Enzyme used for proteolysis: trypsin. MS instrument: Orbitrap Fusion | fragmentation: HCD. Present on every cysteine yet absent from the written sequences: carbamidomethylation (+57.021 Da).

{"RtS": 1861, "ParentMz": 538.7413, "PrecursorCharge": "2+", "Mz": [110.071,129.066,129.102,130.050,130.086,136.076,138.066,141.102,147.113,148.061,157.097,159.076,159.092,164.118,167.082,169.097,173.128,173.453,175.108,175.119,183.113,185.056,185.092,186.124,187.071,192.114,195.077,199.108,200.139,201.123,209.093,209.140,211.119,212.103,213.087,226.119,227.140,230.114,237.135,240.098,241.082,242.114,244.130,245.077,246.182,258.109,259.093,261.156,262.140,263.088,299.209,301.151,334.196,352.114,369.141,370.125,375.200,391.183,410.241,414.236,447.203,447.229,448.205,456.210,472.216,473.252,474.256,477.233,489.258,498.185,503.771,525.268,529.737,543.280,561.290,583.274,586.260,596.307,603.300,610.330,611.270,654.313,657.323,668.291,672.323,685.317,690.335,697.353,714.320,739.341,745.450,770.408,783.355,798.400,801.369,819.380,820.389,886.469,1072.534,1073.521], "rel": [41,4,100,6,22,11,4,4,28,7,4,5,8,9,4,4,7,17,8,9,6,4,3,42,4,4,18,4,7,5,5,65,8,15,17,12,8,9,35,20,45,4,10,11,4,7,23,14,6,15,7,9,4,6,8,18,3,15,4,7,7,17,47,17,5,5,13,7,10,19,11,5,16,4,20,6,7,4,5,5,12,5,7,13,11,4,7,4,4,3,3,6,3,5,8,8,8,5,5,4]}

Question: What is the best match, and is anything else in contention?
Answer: QEEELGKDE (very strong, 99%)

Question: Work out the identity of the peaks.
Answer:
- y1-H2O, 130.05
- y1, 148.06
- a2, 230.11
- b2-H2O, 240.10
- b2-NH3, 241.08
- y2-H2O, 245.08
- b2, 258.11
- y2, 263.09
- internal LGK, 299.21
- internal GKD, 301.15
- b3-H2O, 369.14
- b3-NH3, 370.13
- y3, 391.18
- internal LGKD, 414.24
- y4, 448.21
- b8-H2O^2, 456.21
- b4-H2O, 498.19
- parent-H2O^2, 529.74
- y5-H2O, 543.28
- y5, 561.29
- b5-H2O, 611.27
- b6-H2O, 668.29
- y6-H2O, 672.32
- y6, 690.34
- y7-H2O, 801.37
- y7, 819.38

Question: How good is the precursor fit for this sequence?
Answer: Error +1.0 ppm vs. calculated m/z 538.7408.

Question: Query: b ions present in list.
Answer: b2.

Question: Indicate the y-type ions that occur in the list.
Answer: y1, y2, y3, y4, y5, y6 and y7.

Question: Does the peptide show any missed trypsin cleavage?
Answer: Yes, 1; the enzyme did not cut after K7.